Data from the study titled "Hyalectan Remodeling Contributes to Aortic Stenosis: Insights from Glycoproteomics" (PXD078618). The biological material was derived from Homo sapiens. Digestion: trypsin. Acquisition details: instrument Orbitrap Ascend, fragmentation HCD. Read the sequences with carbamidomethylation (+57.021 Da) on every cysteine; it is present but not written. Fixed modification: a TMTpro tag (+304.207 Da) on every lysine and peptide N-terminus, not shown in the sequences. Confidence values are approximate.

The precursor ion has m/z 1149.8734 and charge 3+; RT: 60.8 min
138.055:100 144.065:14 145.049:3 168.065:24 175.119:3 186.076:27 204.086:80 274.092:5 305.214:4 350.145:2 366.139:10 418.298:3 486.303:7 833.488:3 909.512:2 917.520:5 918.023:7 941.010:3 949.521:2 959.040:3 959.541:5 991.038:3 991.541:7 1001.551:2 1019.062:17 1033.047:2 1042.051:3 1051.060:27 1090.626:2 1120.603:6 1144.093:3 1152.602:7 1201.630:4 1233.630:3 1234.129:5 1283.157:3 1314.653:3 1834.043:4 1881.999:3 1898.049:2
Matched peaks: 175.119 (y1 +R), 486.303 (y4 +PTL), 833.488 (y7 +SFL), 1090.626 (y10 +GSL), 138.055 (HexNAc fragment), 144.065 (HexNAc fragment), 168.065 (HexNAc-2H2O), 186.076 (HexNAc-H2O), 204.086 (HexNAc), 366.139 (HexHexNAc), 949.521 (Y0^2), 1051.060 (Y1^2), 1233.630 (Y3^2), 1314.653 (Y4^2), 1898.049 (Y0), 305.214 (whole tag), 1234.129 (Y3^2+i)
Leading candidate: M[+15.9949]IENGSLSFLPTLR with an N-glycan of about 1550 Da, composition not settled 0.90